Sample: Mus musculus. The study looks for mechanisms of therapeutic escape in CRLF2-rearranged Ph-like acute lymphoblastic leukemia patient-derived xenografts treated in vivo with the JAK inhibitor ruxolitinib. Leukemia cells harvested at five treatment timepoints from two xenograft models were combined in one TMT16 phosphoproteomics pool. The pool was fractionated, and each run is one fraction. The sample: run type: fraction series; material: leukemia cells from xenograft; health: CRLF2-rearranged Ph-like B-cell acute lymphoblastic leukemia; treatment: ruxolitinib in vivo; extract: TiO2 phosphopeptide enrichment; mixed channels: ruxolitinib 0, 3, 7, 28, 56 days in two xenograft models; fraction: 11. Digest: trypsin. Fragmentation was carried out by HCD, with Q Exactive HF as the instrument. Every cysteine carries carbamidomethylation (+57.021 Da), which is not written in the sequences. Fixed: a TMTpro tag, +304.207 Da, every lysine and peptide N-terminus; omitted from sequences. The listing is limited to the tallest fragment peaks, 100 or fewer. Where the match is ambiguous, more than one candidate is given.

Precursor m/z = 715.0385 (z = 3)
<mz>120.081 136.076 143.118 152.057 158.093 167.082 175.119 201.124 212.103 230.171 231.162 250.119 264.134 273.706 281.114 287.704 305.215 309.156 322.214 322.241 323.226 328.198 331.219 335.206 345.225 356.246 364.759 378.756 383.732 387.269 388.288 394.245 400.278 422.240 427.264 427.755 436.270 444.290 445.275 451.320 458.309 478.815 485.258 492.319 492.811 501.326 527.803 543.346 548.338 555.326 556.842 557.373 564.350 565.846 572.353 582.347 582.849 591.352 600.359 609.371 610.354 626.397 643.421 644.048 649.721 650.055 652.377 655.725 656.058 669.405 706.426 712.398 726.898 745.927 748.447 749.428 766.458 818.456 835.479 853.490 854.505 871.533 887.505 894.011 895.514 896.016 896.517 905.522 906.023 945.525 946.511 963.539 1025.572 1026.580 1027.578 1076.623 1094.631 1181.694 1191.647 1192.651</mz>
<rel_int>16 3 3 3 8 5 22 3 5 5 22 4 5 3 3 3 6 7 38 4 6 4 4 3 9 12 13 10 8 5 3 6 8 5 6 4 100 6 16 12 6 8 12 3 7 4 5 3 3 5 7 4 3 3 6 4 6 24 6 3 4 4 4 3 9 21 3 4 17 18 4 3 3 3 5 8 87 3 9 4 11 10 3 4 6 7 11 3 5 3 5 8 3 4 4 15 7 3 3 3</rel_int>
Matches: {"RLS(ph)LDIQS(ph)PPNIGLR": "near certain, 99%"}
Modifications: phosphorylation on S3 and phosphorylation on S8
Molecular formula: C81[13C]7H154N24[15N]2O31P2
Share of listed intensity explained: 54%
Source protein: Bromodomain and WD repeat-containing protein 1 (Brwd1, Q921C3)
Residues the ladder does not order: S3-D5, I6-S8, G13-L14
Peak assignments: y1-NH3 (158.093), y1 (175.119), int. PN (212.103), b1^2+ (231.162), b2^2+ (287.704), whole tag (305.215), int. PPN (309.156), b3-H3PO4^2+ (322.214), y3-NH3 (328.198), y6^2+ (335.206), y3 (345.225), b4-H3PO4^2+ (378.756), y7^2+ (383.732), int. PPNI (422.240), b5-H3PO4^2+ (436.270), y4 (458.309), b5^2+ (485.258), b6-H3PO4^2+ (492.811), y5-NH3 (555.326), b7-H3PO4^2+ (556.842), b2-NH3 (557.373), y5 (572.353), b3-H3PO4 (643.421), y6-NH3 (652.377), y6 (669.405), y7-NH3 (749.428), y7 (766.458), y8-H3PO4 (835.479), b5-H3PO4 (871.533), y9-H3PO4 (963.539), y10-H3PO4 (1076.623), y11-H3PO4 (1191.647), b7-H2O (1192.651)